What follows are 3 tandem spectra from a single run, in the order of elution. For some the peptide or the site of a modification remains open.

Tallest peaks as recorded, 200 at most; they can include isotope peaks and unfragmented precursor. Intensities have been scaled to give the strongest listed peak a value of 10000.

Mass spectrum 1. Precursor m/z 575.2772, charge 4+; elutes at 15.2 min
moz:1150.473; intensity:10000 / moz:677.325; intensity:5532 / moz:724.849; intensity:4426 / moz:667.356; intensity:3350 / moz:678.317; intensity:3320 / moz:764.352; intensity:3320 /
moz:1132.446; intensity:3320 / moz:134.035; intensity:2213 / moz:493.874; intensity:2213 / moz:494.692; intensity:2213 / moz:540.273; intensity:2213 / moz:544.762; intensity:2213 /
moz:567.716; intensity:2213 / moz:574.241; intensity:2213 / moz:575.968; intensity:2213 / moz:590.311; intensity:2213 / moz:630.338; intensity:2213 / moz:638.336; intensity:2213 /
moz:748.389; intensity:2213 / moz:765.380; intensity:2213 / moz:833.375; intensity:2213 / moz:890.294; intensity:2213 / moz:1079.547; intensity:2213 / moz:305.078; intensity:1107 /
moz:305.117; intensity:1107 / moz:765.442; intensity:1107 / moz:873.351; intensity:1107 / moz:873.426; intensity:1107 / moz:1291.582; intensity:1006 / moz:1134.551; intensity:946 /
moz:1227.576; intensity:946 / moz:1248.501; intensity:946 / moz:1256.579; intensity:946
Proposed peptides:
#1 YRELDSSDGPVDSNKYDLPK (0.60)
Fragment matches:
540.273,y9 2+
638.336,y11 2+
677.325,b5
764.352,b6
833.375,b7-H2O
1079.547,y9

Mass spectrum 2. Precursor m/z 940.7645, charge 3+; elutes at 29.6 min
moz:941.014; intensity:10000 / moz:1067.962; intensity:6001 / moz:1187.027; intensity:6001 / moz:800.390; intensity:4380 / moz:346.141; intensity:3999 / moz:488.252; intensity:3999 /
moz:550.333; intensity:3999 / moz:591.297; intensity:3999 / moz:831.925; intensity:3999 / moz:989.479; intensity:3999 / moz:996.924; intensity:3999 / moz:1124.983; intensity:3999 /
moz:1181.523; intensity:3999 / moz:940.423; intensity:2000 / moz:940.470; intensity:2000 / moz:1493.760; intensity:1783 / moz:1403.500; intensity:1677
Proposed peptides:
#1 MVDILNAADVQEMC(cam)QIHGYDVENR (0.60)
Fragment matches:
346.141,b3
996.924,y16 2+
1067.962,y18 2+
1124.983,y19 2+
1181.523,y20 2+

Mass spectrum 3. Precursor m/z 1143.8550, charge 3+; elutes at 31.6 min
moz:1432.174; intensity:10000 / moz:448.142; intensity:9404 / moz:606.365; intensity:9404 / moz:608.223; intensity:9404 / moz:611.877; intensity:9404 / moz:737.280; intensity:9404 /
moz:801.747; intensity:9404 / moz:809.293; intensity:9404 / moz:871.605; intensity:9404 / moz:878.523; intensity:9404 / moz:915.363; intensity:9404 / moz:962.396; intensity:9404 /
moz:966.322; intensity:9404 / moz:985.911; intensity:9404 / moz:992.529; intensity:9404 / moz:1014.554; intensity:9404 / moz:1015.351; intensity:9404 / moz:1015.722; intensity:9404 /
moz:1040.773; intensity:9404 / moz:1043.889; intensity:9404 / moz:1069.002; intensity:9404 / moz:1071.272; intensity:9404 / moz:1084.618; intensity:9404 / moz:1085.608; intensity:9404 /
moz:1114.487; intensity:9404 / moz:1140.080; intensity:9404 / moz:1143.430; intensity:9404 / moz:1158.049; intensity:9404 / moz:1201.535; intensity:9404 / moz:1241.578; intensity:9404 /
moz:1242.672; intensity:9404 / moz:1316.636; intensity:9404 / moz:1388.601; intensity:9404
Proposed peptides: none found

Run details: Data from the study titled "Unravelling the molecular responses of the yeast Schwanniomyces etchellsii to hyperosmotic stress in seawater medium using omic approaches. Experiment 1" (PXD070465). Schwanniomyces etchellsii was grown in freshwater-based (YPD) or seawater-based (SW-YPD) medium and sampled at different growth stages. Proteomes were compared to find molecular features behind its halotolerance. Experimental condition: organism: Schwanniomyces etchellsii; strain: CECT 11406; material: yeast cells. Digestion protease: trypsin. Spectra were acquired on TripleTOF 6600+.